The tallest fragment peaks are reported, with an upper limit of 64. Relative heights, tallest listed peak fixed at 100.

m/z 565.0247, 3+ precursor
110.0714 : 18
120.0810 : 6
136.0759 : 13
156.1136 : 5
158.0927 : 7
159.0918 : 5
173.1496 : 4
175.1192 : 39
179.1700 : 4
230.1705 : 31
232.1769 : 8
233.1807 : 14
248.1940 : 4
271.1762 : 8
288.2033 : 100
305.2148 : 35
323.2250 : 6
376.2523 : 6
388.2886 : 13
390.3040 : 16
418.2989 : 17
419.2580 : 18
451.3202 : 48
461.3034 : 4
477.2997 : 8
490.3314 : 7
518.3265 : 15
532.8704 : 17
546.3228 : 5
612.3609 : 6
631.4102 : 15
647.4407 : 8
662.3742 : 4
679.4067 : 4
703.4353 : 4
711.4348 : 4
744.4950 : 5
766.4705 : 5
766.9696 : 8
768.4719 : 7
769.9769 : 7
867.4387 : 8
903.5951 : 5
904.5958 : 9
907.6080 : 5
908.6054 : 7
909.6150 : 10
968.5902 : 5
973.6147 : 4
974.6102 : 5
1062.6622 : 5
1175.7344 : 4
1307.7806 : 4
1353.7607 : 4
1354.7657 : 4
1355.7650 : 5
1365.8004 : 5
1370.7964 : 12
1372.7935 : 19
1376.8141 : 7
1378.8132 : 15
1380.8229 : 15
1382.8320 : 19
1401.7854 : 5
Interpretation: [TMTpro]-NVLINK[TMTpro]DIR - very strong, 99%
Modified residues: a TMTpro tag on the N-terminus and a TMTpro tag on K6; Monoisotopic mass: 1692.0543 Da; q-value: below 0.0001; Protein match: Calreticulin (CALR, P27797); Residues: 154-162; Observed mass: 1692.052 Da
What each peak is: 158.0927 = y1-NH3+, 175.1192 = y1+, 271.1762 = y2-NH3+, 288.2033 = y2+, 305.2148 = whole tag, 419.2580 = b1+, 490.3314 = a2+, 518.3265 = b2+, 631.4102 = b3+, 703.4353 = b7++, 744.4950 = b4+, 1062.6622 = y6+, 1175.7344 = y7+

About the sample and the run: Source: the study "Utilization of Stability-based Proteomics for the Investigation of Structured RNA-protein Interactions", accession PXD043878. Sample organism: Homo sapiens. Conditions of this sample: strain: LNCaP; material: nuclear lysate. Protease: trypsin. Tandem mass spectra were obtained on Orbitrap Exploris 480 by means of HCD fragmentation.